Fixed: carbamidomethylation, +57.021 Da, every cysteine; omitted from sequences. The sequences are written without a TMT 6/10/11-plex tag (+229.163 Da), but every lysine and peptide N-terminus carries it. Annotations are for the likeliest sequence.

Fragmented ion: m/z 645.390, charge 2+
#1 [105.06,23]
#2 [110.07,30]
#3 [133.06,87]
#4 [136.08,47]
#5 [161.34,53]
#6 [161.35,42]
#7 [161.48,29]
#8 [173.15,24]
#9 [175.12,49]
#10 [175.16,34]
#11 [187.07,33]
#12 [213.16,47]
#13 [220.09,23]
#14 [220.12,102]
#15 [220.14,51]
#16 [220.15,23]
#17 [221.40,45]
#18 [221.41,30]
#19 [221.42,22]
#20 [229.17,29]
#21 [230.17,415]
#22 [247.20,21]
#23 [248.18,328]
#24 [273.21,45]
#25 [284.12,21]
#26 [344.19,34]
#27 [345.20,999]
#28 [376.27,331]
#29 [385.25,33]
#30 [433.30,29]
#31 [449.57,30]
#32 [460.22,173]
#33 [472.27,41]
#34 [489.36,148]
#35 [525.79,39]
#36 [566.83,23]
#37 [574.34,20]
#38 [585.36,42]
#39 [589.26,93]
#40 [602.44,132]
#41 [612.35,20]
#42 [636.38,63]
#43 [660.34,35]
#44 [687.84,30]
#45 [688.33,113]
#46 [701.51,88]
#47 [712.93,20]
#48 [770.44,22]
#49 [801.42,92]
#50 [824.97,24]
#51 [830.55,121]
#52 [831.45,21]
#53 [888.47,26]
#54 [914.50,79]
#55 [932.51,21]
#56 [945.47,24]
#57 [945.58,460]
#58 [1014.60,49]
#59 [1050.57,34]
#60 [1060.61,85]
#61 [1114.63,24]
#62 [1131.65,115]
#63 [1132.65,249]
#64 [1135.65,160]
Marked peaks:
376.27 → y1 +K
489.36 → y2 +L
602.44 → y3 +L
701.51 → y4 +V
830.55 → y5 +E
945.58 → y6 +D
345.20 → b1 +N(deam)
460.22 → b2 +D
589.26 → b3 +E
688.33 → b4 +V
801.42 → b5 +L
914.50 → b6 +L
660.34 → a4
636.38 → p-H2O++
213.16 → internal VL
230.17 → whole tag
Best candidate: N(deam)DEVLLK
Chance of being right: 99%
Other contenders: none close
Modified residues: deamidation on N1
Bonds covered: 6 of 6
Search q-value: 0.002
Protein match: Alkyl hydroperoxide reductase C (DQK91_12665, A0A6P1ZEE0)
Position in protein: 106-112
Species: Oceanidesulfovibrio marinus
Neutral mass: 1288.765 Da

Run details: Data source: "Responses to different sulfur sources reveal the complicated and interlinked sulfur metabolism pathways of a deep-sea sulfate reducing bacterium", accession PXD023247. The sample was prepared from Oceanidesulfovibrio marinus. Experimental condition: run type: fraction series; strain: CS1; material: cells. Digestion enzyme: trypsin. Acquisition details: instrument Q Exactive Plus, fragmentation HCD.